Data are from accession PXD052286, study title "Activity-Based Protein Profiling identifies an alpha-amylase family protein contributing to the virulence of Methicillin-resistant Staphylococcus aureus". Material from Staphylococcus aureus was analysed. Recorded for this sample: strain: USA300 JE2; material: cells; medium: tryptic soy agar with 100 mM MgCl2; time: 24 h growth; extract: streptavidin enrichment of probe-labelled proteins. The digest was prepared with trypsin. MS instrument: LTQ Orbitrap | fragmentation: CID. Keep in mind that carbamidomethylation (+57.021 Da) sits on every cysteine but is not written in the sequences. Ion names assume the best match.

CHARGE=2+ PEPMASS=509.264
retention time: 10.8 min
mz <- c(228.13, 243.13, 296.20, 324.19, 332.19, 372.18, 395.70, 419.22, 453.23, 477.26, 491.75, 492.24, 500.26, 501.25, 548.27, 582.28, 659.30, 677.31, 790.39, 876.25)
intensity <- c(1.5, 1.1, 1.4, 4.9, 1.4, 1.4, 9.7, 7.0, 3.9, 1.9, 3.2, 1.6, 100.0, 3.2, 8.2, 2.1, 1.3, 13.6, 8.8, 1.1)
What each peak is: b2 = 228.13, IE internal = 243.13, b3-NH3 = 324.19, y3 = 332.19, IEE internal = 372.18, y7++ = 395.70, y4 = 419.22, b4-NH3 = 453.23, precursor-H2O++ = 500.26, y5 = 548.27, b5-NH3 = 582.28, y6-H2O = 659.30, y6 = 677.31, y7 = 790.39
First choice: QVIEESGQK (very high)
Mods: none
Calculated mass: 1016.5138 Da
Explained intensity: 93%
Bond coverage: 5 of 8
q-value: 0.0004
Neutral mass: 1016.513 Da